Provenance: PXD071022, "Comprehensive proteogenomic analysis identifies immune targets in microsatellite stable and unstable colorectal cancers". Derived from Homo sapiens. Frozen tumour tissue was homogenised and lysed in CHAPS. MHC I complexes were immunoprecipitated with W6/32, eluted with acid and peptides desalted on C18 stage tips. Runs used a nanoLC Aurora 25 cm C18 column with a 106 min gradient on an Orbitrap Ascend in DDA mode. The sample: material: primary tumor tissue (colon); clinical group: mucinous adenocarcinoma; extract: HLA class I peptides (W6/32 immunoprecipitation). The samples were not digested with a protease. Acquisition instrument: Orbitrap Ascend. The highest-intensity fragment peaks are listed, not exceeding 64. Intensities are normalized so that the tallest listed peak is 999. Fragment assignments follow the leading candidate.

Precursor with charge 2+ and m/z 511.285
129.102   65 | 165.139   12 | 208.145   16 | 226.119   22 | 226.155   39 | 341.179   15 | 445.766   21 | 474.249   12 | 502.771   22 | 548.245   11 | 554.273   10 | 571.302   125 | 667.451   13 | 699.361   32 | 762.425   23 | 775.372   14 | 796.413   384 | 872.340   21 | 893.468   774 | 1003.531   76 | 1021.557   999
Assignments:
- y4, 474.25
- y5 +P, 571.30
- y6 +Q, 699.36
- y7 +P, 796.41
- y8 +P, 893.47
- b2 +KP, 226.16
- y5-17, 554.27
- b2-18, 208.15
- precursor-17^2, 502.77
- precursor, 1021.56
- internal PQ, 226.12
Suggested sequence: KPPQPPARM (confidence 0.99)
Molecular formula: C45H76N14O11S; Share of listed intensity explained: 90%; Protein match: Eukaryotic translation initiation factor 3 subunit H (EIF3H, O15372); Location: 306-314; Neutral mass: 1020.555 Da; Order not shown by the fragments: P6-M9